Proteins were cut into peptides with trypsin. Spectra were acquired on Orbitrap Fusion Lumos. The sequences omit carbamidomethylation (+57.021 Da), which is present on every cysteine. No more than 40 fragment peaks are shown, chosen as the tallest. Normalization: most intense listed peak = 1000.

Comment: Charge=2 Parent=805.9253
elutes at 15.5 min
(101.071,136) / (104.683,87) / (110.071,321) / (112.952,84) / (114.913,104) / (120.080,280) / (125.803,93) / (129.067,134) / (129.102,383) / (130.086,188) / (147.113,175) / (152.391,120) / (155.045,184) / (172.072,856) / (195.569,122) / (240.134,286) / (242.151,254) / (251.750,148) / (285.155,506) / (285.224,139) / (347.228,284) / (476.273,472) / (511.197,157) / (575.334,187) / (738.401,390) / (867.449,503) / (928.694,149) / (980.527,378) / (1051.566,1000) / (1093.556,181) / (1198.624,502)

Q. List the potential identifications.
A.
1. GNIQFAIEYVESLK (secure)

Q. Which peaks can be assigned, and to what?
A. 101.071 immonium Q | 120.080 immonium F | 129.102 y1-H2O | 130.086 y1-NH3 | 147.113 y1 | 155.045 b2-NH3 | 172.072 b2 | 242.151 int. IQ | 285.155 b3 | 347.228 y3 | 476.273 y4 | 575.334 y5 | 738.401 y6 | 867.449 y7 | 980.527 y8 | 1051.566 y9 | 1198.624 y10

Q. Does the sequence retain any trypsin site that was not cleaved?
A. No site was missed.

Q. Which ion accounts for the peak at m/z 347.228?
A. m/z 347.228 is assigned as y3, that is, the last 3 residues (SLK), charge 1+.